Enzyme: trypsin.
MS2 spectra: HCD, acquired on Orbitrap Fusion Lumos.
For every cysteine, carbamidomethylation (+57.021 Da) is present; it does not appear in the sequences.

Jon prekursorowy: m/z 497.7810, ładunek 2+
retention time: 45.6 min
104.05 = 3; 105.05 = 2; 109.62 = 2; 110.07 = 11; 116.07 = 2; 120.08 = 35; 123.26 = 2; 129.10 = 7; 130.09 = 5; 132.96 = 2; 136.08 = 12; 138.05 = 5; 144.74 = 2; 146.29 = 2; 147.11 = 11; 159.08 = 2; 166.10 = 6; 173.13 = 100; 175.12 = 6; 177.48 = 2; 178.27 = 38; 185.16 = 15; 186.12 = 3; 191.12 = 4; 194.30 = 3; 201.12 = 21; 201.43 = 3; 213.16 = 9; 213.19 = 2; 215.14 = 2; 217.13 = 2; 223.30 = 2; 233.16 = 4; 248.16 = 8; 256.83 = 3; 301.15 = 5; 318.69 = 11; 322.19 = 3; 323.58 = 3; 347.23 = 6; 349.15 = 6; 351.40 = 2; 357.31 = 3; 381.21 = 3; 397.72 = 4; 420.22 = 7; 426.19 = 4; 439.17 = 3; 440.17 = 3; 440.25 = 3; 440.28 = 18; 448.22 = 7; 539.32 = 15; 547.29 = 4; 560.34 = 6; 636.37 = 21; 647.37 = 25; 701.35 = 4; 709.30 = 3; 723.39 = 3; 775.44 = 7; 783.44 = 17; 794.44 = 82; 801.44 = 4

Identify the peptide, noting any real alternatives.
SLFSNVVTK
Probability correct: 99%

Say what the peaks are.
120.08 [Imm-F], 129.10 [y1-H2O], 130.09 [y1-NH3], 147.11 [y1], 173.13 [a2], 201.12 [b2], 215.14 [y4-NH3++], 248.16 [y2], 301.15 [internal SNV], 347.23 [y3], 349.15 [internal FSN], 397.72 [y7++], 448.22 [internal FSNV], 560.34 [y5], 647.37 [y6], 794.44 [y7]

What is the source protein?
Bifunctional purine biosynthesis protein ATIC (ATIC, A0A096NWB8, Papio anubis), residues 398 to 406.

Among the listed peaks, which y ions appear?
y1, y2, y3, y5, y6 and y7.

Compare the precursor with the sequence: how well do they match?
The expected m/z is 497.7820, making the error -2.1 ppm.

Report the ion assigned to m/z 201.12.
The ion at m/z 201.12 is b2, corresponding to the first 2 residues (SL), charge 1+.